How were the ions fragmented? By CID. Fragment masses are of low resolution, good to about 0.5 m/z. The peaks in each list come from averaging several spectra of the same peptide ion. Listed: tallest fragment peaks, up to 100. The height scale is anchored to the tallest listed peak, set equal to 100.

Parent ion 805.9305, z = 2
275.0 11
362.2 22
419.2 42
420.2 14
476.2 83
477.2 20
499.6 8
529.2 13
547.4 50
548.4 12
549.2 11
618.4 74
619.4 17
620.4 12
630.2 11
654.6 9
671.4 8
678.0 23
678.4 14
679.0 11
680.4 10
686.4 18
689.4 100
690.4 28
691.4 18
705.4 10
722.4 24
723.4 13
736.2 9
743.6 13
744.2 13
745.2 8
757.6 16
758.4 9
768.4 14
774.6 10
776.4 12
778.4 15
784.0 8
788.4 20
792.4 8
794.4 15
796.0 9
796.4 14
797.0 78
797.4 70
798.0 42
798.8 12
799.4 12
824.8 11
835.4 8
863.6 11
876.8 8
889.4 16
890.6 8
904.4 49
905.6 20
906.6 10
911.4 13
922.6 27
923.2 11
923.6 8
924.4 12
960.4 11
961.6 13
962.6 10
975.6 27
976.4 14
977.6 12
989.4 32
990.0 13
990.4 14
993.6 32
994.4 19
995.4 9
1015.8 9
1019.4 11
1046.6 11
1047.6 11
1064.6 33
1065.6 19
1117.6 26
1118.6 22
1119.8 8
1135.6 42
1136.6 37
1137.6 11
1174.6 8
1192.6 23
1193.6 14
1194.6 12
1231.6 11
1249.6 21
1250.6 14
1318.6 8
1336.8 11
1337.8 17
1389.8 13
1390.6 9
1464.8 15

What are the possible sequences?
1. VIQYFASIAAAGGSAGK: almost certain, 99%

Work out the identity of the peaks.
y4: 362.2
y5: 419.2
y5 iso1: 420.2
y6: 476.2
y6 iso1: 477.2
y7: 547.4
y7 iso1: 548.4
y8: 618.4
y8 iso1: 619.4
y9-H2O: 671.4
y9: 689.4
y9 iso1: 690.4
b6-NH3: 705.4
b6: 722.4
b6 iso1: 723.4
b7-NH3: 792.4
precursor-H2O 2+: 797.0
y11: 889.4
y11 iso1: 890.6
b8: 922.6
y12: 960.4
b9-H2O: 975.6
b9-H2O iso1: 976.4
b9: 993.6
b9 iso1: 994.4
b10-H2O: 1046.6
b10-NH3: 1047.6
b10: 1064.6
b10 iso1: 1065.6
b11-H2O: 1117.6
b11: 1135.6
b11 iso1: 1136.6
b12-H2O: 1174.6
b12: 1192.6
b12 iso1: 1193.6
b13-H2O: 1231.6
b13: 1249.6
b13 iso1: 1250.6
b14-H2O: 1318.6
b14: 1336.8
b15-H2O: 1389.8
b16: 1464.8

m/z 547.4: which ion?
m/z 547.4 is labelled y7, which refers to the last 7 residues (AGGSAGK), charge 1+.